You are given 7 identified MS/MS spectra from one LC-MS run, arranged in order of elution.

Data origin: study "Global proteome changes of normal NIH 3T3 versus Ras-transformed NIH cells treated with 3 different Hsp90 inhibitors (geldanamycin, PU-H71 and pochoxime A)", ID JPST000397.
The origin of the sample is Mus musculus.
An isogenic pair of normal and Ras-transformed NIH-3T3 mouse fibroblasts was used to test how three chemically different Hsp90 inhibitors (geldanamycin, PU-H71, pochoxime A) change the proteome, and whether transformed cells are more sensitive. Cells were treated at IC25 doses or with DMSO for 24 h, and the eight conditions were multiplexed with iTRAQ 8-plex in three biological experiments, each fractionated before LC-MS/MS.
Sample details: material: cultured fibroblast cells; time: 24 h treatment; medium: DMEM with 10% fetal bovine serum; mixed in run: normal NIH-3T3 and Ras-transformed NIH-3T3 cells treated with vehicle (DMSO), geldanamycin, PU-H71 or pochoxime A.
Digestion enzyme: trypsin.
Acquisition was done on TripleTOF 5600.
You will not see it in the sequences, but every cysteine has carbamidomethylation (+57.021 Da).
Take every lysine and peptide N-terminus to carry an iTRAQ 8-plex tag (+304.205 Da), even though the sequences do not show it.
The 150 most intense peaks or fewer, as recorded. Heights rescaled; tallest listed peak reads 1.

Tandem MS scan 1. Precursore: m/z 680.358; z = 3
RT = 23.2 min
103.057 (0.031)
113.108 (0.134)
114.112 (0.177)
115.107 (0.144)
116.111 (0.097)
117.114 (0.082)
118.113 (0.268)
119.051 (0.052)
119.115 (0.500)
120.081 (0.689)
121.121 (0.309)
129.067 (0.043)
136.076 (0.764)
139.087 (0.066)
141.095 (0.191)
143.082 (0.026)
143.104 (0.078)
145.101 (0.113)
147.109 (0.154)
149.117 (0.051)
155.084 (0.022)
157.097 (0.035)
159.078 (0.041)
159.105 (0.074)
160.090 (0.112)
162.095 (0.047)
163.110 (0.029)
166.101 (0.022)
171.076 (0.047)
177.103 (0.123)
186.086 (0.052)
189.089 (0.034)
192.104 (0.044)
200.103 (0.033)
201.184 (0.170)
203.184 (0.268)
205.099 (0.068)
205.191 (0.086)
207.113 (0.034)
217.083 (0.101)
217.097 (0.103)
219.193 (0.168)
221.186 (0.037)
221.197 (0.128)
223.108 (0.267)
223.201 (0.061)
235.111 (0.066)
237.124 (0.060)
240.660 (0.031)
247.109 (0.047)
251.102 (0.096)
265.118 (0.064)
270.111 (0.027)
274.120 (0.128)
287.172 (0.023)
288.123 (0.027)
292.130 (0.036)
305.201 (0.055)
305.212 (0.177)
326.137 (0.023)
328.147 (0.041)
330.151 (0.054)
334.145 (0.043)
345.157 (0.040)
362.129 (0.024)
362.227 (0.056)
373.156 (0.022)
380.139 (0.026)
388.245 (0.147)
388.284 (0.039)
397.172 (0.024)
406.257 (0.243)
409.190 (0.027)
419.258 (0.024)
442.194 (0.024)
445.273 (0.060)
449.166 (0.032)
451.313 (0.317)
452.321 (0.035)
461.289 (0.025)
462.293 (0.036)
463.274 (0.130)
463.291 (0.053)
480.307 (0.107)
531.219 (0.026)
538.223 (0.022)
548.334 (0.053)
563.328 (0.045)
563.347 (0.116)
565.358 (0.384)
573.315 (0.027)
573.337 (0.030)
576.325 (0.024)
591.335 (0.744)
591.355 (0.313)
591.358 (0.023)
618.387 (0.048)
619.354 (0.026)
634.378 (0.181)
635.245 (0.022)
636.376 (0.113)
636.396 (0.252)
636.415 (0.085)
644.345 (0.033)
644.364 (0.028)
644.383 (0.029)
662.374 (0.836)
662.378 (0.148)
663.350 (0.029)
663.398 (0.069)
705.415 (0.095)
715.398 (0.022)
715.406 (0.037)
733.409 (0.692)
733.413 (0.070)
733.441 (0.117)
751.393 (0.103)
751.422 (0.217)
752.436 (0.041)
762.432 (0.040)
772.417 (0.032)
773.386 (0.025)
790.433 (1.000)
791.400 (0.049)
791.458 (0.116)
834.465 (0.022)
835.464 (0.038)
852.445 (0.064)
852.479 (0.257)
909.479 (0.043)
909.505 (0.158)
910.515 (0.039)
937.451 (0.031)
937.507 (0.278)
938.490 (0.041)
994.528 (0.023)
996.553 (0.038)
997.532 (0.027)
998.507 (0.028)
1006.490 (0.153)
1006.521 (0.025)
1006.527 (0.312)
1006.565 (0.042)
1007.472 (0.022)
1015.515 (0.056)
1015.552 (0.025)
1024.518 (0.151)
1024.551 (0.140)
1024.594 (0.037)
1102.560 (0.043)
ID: TGQAAGFSYTDANK (0.99)
Modifications: only the fixed ones; Theoretical neutral mass: 2038.0581 Da; Backbone bonds with an ion: 13 of 13; Protein: Cytochrome c, somatic (Cycs, P62897); Protein positions: 41-54; Residues whose order the peaks leave open: none
Matched peaks:
- 113.108: reporter
- 114.112: reporter
- 115.107: reporter
- 116.111: reporter
- 117.114: reporter
- 118.113: reporter
- 119.115: reporter
- 121.121: reporter
- 129.067: int. AG
- 136.076: imm(Y)
- 143.082: int. AA
- 186.086: int. GQ
- 200.103: int. QA
- 217.083: int. TD
- 223.108: int. SY-CO
- 237.124: int. YT-CO
- 247.109: int. YT-H2O
- 251.102: int. SY
- 265.118: int. YT
- 274.120: int. GFS-H2O
- 292.130: int. GFS
- 305.212: whole tag
- 406.257: b1
- 445.273: b2-H2O
- 451.313: y1
- 452.321: y1 13C
- 463.274: b2
- 548.334: y2-NH3
- 563.347: a3
- 565.358: y2
- 573.337: b3-H2O
- 591.335: b3
- 618.387: y3-H2O
- 634.378: a4
- 636.396: y3
- 644.364: b4-H2O
- 662.378: b4
- 705.415: a5
- 715.406: b5-H2O
- 733.413: b5
- 751.422: y4
- 772.417: b6-H2O
- 790.433: b6
- 834.465: y5-H2O
- 852.479: y5
- 909.505: a7
- 910.515: a7 13C
- 937.507: b7
- 997.532: y6-H2O
- 998.507: y6-NH3
- 1006.527: b8-H2O
- 1015.515: y6
- 1024.551: b8
- 1102.560: y7

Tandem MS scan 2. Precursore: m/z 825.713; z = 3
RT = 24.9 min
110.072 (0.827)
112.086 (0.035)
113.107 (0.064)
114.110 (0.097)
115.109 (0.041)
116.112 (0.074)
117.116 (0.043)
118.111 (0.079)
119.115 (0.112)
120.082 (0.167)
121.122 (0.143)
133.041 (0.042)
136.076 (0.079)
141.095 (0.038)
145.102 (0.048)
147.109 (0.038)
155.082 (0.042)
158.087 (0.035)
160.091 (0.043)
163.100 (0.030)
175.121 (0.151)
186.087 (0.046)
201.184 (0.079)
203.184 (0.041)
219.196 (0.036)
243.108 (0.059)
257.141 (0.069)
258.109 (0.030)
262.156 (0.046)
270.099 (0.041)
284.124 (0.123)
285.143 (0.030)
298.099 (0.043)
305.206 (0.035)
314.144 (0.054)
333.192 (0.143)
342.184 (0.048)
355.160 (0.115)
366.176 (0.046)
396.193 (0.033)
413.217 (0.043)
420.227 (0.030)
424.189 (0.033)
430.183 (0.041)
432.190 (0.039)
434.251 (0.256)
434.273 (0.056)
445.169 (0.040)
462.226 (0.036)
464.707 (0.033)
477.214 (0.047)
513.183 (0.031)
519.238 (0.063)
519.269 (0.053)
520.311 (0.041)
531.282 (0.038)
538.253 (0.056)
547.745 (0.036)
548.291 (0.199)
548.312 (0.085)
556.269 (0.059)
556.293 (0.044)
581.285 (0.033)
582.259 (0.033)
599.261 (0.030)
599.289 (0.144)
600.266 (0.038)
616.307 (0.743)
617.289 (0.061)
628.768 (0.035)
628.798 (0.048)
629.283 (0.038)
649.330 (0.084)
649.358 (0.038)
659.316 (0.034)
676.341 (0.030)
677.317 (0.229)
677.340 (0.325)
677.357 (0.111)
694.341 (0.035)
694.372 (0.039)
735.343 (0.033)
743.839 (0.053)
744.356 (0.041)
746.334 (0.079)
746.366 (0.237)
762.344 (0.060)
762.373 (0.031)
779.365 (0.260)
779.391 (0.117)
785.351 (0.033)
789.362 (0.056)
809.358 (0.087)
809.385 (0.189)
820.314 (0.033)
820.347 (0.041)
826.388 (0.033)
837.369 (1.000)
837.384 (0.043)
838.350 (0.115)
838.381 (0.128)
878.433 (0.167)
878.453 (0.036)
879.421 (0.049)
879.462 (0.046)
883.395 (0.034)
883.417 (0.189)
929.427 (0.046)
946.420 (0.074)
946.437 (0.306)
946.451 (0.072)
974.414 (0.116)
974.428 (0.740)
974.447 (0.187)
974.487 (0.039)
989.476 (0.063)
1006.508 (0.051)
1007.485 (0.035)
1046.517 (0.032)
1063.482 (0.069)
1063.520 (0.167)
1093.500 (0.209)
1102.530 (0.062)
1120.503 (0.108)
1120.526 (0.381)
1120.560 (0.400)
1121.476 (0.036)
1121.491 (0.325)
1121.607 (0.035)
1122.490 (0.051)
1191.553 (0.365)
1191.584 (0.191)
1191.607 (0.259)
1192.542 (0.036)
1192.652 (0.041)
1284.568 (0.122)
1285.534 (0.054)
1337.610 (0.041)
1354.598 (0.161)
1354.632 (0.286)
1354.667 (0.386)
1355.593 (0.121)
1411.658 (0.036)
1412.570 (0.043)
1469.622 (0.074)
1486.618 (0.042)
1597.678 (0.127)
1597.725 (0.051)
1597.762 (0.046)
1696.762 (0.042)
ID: ENECHFYAGGQVYPGEASR (0.99)
Modifications: only the fixed ones; Theoretical neutral mass: 2474.1228 Da; Backbone bonds with an ion: 17 of 18; Protein: Peroxiredoxin-4 (Prdx4, O08807); Protein positions: 51-69; Residues whose order the peaks leave open: P14-G15
Matched peaks:
- 110.072: imm(H)
- 112.086: imm(R-NH3)
- 113.107: reporter
- 114.110: reporter
- 115.109: reporter
- 116.112: reporter
- 117.116: reporter
- 118.111: reporter
- 119.115: reporter
- 121.122: reporter
- 133.041: imm(C(cam))
- 136.076: imm(Y)
- 155.082: int. PG
- 175.121: y1
- 186.087: int. GQ
- 243.108: int. GGQ
- 258.109: int. GEA
- 262.156: y2
- 284.124: int. PGE
- 314.144: int. AGGQ
- 333.192: y3
- 355.160: int. PGEA
- 434.251: b1
- 462.226: y4
- 520.311: a2
- 548.291: b2
- 599.289: y6-NH3
- 600.266: y16+++
- 616.307: y6
- 649.358: a3
- 659.316: b3-H2O
- 677.340: b3
- 762.344: y7-NH3
- 779.365: y7
- 820.347: b4-NH3
- 837.369: b4
- 878.433: y8
- 946.437: a5
- 974.428: b5
- 989.476: y9-NH3
- 1006.508: y9
- 1063.482: b16-NH3++
- 1063.520: y10
- 1093.500: a6
- 1102.530: y11-H2O
- 1120.526: y11
- 1121.491: b6
- 1122.490: b6 13C
- 1191.584: y12
- 1284.568: b7
- 1337.610: b8-H2O
- 1354.632: y13
- 1469.622: b10
- 1597.678: b11
- 1696.762: b12

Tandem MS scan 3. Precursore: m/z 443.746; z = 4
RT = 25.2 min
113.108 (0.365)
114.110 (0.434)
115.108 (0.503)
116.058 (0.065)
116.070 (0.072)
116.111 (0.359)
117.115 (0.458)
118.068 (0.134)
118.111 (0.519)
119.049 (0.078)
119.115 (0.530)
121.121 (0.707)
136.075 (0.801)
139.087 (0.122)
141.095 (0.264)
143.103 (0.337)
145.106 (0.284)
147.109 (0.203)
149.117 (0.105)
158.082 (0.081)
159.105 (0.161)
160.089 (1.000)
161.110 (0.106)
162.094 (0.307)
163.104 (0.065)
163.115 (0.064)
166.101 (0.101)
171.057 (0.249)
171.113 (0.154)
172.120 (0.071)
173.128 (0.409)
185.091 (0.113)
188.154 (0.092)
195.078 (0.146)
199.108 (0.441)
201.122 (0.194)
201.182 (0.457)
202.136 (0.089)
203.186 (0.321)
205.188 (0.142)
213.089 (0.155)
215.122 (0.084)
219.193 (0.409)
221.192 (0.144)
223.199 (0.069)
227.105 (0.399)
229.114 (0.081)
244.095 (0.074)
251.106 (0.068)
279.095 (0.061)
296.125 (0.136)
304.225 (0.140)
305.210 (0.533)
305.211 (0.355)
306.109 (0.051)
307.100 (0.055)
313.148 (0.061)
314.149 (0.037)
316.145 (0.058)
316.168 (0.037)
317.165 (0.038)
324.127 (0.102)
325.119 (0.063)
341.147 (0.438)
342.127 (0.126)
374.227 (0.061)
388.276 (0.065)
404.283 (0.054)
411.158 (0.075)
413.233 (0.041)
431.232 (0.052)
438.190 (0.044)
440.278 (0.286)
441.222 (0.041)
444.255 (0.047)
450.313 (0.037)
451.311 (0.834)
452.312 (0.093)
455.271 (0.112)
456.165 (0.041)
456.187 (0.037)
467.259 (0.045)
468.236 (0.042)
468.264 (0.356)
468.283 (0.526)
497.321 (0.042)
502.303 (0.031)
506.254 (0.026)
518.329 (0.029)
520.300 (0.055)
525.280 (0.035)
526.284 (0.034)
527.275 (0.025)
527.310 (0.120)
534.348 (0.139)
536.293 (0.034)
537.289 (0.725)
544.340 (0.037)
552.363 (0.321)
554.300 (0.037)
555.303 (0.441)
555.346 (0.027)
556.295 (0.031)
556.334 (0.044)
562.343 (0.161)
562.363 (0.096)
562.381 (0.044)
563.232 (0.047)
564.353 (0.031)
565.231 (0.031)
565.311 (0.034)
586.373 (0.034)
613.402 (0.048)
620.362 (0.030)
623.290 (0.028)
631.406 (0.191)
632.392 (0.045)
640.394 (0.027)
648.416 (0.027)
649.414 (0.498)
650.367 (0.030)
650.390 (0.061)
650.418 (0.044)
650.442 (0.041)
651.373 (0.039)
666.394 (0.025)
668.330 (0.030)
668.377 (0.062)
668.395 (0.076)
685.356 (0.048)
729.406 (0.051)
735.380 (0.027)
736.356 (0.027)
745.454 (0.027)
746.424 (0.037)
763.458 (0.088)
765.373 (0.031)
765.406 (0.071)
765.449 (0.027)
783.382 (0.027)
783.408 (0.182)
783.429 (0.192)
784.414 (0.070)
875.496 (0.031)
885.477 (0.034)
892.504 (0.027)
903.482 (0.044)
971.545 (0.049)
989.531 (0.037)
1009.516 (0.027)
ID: YSLDPENPTK (0.99)
Modifications: only the fixed ones; Theoretical neutral mass: 1770.9613 Da; Backbone bonds with an ion: 9 of 9; Protein: Large ribosomal subunit protein uL22 (Rpl17, Q9CPR4); Protein positions: 4-13; Residues whose order the peaks leave open: none
Matched peaks:
- 113.108: reporter
- 114.110: reporter
- 115.108: reporter
- 116.111: reporter
- 117.115: reporter
- 118.111: reporter
- 119.115: reporter
- 121.121: reporter
- 136.075: imm(Y)
- 305.211: whole tag
- 313.148: int. NPT
- 342.127: int. DPE
- 440.278: a1
- 451.311: y1
- 452.312: y1 13C
- 468.283: b1
- 527.310: a2
- 534.348: y2-H2O
- 537.289: b2-H2O
- 552.363: y2
- 555.303: b2
- 631.406: y3-H2O
- 632.392: y3-NH3
- 640.394: a3
- 649.414: y3
- 650.390: b3-H2O
- 650.418: y3 13C
- 668.395: b3
- 745.454: y4-H2O
- 746.424: y4-NH3
- 763.458: y4
- 765.406: b4-H2O
- 783.429: b4
- 892.504: y5
- 971.545: y6-H2O
- 1009.516: b6

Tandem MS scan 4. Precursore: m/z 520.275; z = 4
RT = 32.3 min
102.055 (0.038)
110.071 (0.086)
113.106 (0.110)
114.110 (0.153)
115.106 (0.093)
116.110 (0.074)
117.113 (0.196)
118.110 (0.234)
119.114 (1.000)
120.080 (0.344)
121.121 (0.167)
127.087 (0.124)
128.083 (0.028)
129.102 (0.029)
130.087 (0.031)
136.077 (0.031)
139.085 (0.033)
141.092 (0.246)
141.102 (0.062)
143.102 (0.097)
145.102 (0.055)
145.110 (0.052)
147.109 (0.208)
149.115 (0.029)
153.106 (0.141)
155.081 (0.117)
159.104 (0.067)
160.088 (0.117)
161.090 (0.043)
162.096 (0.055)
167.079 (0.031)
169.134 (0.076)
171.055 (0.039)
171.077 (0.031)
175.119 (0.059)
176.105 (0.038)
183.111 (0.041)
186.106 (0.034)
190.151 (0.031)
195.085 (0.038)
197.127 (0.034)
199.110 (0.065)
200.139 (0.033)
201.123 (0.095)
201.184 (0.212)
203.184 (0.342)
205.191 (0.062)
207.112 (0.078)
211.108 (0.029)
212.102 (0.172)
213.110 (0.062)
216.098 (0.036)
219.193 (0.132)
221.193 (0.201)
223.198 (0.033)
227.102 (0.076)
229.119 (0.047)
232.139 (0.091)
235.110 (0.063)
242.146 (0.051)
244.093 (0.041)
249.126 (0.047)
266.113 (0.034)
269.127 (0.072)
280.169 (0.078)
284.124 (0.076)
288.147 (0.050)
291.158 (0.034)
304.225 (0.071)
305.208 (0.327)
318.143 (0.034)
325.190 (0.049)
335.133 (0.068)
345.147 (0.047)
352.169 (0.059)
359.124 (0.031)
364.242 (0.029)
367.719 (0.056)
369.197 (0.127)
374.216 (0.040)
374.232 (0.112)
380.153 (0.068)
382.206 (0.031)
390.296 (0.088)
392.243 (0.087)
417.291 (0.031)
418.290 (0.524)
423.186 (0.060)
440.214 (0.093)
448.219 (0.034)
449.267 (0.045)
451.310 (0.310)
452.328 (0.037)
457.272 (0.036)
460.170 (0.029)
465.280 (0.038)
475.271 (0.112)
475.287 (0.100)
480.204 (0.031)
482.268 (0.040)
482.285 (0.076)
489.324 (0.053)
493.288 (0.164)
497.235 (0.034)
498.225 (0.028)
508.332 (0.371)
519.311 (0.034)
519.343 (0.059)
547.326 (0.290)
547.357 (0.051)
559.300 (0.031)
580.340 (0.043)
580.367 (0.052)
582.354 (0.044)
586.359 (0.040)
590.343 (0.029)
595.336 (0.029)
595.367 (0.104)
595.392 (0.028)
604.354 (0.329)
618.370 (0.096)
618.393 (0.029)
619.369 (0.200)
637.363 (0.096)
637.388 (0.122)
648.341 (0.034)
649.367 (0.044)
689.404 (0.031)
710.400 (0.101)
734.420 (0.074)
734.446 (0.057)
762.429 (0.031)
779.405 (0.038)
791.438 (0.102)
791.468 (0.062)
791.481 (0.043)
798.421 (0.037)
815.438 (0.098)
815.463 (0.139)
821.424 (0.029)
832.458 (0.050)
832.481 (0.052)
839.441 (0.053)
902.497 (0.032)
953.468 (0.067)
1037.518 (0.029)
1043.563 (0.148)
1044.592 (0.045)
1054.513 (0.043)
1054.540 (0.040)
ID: STPVTSFTNEDLLHGR (0.90)
Modifications: only the fixed ones; Theoretical neutral mass: 2077.0747 Da; Backbone bonds with an ion: 13 of 15; Protein: Chondroitin sulfate proteoglycan 4 (Cspg4, Q8VHY0); Protein positions: 959-974; Residues whose order the peaks leave open: T5-F7
Matched peaks:
- 102.055: imm(E)
- 110.071: imm(H)
- 113.106: reporter
- 114.110: reporter
- 115.106: reporter
- 116.110: reporter
- 117.113: reporter
- 118.110: reporter
- 119.114: reporter
- 121.121: reporter
- 175.119: y1
- 232.139: y2
- 352.169: y3-NH3
- 369.197: y3
- 392.243: b1
- 475.287: b2-H2O
- 482.285: y4
- 493.288: b2
- 590.343: b3
- 595.367: y5
- 689.404: b4
- 710.400: y6
- 821.424: y7-H2O
- 839.441: y7
- 953.468: y8
- 1037.518: y9-NH3
- 1054.540: y9

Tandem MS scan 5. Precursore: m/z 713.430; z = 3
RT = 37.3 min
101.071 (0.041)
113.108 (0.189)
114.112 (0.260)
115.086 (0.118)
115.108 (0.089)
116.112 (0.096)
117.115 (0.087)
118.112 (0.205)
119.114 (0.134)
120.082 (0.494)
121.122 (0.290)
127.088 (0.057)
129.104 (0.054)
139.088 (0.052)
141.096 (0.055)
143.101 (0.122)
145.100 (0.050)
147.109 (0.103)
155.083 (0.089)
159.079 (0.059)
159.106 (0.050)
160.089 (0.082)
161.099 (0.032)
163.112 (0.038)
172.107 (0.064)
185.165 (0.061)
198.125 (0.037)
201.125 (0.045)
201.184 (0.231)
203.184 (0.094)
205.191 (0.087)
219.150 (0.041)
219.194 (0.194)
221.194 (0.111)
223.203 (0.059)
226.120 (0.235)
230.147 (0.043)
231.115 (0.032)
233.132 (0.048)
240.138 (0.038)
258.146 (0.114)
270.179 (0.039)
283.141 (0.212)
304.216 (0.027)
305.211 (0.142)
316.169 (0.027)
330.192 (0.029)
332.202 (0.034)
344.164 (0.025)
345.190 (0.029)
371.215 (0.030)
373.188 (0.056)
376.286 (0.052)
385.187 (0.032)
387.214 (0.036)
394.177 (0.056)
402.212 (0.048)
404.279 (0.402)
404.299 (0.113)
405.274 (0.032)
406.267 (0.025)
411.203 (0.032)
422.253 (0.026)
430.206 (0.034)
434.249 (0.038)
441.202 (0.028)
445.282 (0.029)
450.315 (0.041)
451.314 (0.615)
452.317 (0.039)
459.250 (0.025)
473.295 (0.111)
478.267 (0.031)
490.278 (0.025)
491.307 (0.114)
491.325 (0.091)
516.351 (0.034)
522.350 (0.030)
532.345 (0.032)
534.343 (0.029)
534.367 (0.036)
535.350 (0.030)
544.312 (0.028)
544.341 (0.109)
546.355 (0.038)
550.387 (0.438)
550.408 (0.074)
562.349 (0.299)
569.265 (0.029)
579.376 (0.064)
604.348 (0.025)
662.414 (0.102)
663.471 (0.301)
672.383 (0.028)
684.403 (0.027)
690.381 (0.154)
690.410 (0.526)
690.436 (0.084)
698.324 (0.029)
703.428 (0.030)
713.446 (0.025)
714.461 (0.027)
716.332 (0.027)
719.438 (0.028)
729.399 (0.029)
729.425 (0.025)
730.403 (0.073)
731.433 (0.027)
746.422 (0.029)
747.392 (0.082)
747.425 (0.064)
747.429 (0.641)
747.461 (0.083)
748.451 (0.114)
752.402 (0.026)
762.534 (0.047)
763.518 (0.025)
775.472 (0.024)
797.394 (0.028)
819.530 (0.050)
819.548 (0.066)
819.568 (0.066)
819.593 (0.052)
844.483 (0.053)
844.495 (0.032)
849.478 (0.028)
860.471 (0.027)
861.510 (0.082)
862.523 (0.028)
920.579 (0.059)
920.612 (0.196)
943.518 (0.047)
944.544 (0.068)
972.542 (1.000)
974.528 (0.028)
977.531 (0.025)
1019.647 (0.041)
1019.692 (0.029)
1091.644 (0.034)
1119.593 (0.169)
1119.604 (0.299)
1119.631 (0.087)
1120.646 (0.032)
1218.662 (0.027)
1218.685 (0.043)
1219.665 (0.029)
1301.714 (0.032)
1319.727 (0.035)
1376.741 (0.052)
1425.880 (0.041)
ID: VSAQGPQFVTGVIVK (0.99)
Modifications: only the fixed ones; Theoretical neutral mass: 2137.2720 Da; Backbone bonds with an ion: 14 of 14; Protein: La-related protein 7 (Larp7, Q05CL8); Protein positions: 432-446; Residues whose order the peaks leave open: none
Matched peaks:
- 101.071: imm(Q)
- 113.108: reporter
- 114.112: reporter
- 115.108: reporter
- 116.112: reporter
- 117.115: reporter
- 118.112: reporter
- 119.114: reporter
- 121.122: reporter
- 127.088: int. GP-CO
- 155.083: int. GP
- 198.125: int. PQ-CO
- 201.125: int. VT
- 226.120: int. PQ
- 258.146: int. VTG
- 270.179: int. GVI
- 283.141: int. QGP
- 305.211: whole tag
- 373.188: int. PQF
- 376.286: a1
- 404.279: b1
- 430.206: int. GPQF
- 451.314: y1
- 452.317: y1 13C
- 473.295: b2-H2O
- 491.307: b2
- 544.341: b3-H2O
- 550.387: y2
- 562.349: b3
- 662.414: a4
- 663.471: y3
- 690.410: b4
- 719.438: a5
- 729.425: b5-H2O
- 730.403: b5-NH3
- 747.429: b5
- 762.534: y4
- 819.568: y5
- 844.483: b6
- 920.612: y6
- 944.544: a7
- 972.542: b7
- 1019.692: y7
- 1119.604: b8
- 1218.685: b9
- 1301.714: b10-H2O
- 1319.727: b10
- 1376.741: b11

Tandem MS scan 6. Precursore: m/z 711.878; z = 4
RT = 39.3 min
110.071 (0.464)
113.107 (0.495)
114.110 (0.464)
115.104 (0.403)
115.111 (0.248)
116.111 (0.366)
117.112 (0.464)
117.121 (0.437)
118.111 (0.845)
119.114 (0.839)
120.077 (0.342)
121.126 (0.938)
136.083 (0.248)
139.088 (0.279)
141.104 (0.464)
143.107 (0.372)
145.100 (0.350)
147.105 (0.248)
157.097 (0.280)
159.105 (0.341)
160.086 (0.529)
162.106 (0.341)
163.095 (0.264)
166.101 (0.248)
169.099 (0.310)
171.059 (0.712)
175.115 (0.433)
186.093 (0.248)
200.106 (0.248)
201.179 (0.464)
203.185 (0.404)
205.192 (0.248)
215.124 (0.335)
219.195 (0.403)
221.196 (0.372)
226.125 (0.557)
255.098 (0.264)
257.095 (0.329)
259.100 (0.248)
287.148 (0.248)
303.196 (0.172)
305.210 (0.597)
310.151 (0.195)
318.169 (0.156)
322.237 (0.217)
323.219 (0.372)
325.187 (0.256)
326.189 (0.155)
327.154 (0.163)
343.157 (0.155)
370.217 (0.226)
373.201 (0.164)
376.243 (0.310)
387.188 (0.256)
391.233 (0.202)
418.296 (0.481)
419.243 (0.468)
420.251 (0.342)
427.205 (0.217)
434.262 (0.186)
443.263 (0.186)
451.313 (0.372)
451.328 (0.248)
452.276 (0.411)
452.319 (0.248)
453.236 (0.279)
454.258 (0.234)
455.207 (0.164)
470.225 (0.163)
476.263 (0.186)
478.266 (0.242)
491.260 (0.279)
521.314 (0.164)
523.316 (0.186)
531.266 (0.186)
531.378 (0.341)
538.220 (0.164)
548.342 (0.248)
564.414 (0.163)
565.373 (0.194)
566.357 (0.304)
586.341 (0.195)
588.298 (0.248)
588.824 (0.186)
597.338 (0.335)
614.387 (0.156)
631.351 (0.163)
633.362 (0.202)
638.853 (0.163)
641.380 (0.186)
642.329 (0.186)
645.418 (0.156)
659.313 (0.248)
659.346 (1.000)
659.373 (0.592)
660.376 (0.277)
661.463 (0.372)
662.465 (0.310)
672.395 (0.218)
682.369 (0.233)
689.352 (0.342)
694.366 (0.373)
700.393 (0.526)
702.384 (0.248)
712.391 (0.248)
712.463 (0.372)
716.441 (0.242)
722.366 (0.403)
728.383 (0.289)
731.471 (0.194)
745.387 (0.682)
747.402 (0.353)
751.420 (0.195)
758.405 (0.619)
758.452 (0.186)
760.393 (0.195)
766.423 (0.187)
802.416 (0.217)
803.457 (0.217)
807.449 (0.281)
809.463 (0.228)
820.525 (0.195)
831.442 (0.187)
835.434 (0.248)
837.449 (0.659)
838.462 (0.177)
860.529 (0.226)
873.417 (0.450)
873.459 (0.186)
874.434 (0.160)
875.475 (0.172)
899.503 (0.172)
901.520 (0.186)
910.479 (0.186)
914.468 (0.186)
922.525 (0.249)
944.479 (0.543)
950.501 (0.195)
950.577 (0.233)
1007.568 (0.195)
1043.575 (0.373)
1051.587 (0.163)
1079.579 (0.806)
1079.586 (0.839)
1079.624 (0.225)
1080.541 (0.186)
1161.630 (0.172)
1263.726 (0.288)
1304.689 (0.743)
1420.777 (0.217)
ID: FTFHLEPQVQAAQVADVPATSQR (0.99)
Modifications: only the fixed ones; Theoretical neutral mass: 2843.4873 Da; Backbone bonds with an ion: 13 of 22; Protein: Coiled-coil domain-containing protein 22 (Ccdc22, Q9JIG7); Protein positions: 299-321; Residues whose order the peaks leave open: T2-F3, L5-E6, A11-V14, A15-D16, P18-A19, T20-Q22
Matched peaks:
- 110.071: imm(H)
- 113.107: reporter
- 114.110: reporter
- 115.104: reporter
- 115.111: reporter
- 116.111: reporter
- 117.112: reporter
- 117.121: reporter
- 118.111: reporter
- 119.114: reporter
- 175.115: y1
- 305.210: whole tag
- 452.276: b1
- 491.260: y4
- 588.824: b7++
- 642.329: y6-NH3
- 659.346: y6
- 672.395: a3
- 700.393: b3
- 702.384: b9++
- 758.405: y7
- 766.423: b10++
- 809.463: a4
- 837.449: b4
- 944.479: y9
- 1051.587: a6
- 1079.586: b6
- 1304.689: b8

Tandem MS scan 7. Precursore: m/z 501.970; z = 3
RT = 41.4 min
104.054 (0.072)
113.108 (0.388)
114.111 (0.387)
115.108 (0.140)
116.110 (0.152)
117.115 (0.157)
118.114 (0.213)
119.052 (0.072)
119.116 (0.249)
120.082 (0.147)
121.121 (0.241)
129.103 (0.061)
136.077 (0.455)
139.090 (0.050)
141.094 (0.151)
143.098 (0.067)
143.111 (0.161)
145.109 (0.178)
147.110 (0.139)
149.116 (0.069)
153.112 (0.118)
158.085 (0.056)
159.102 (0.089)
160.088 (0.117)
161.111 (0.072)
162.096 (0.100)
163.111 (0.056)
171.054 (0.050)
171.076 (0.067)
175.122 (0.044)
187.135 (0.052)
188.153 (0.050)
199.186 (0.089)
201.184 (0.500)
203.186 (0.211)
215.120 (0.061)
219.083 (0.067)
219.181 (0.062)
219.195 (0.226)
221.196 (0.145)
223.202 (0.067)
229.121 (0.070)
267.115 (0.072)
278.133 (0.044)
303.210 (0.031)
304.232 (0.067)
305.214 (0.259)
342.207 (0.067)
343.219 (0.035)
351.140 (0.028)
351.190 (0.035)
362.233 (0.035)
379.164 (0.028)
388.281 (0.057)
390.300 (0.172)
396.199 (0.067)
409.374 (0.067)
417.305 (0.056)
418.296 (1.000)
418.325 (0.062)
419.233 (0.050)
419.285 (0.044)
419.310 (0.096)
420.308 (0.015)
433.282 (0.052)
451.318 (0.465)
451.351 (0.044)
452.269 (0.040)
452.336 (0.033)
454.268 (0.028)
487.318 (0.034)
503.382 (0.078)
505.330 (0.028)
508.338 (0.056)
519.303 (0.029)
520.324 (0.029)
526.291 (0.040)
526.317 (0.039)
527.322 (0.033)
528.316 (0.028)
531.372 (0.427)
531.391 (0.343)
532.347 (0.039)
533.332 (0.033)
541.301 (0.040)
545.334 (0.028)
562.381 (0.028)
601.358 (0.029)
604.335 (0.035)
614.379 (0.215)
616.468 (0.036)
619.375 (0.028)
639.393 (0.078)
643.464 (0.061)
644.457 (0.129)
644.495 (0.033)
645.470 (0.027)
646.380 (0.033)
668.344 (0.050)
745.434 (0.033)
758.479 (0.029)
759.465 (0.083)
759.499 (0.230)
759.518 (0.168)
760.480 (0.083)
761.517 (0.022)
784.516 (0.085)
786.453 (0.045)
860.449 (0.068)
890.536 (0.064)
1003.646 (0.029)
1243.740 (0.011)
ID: LLLDMYK (0.99)
Modifications: only the fixed ones; Theoretical neutral mass: 1502.8992 Da; Backbone bonds with an ion: 6 of 6; Protein: E3 ubiquitin-protein ligase BRE1B (Rnf40, Q3U319); Protein positions: 671-677; Residues whose order the peaks leave open: none
Matched peaks:
- 104.054: imm(M)
- 113.108: reporter
- 114.111: reporter
- 115.108: reporter
- 116.110: reporter
- 117.115: reporter
- 118.114: reporter
- 119.116: reporter
- 121.121: reporter
- 136.077: imm(Y)
- 305.214: whole tag
- 390.300: a1
- 418.296: b1
- 451.318: y1
- 531.372: b2
- 614.379: y2
- 616.468: a3
- 644.457: b3
- 745.434: y3
- 759.499: b4
- 860.449: y4
- 890.536: b5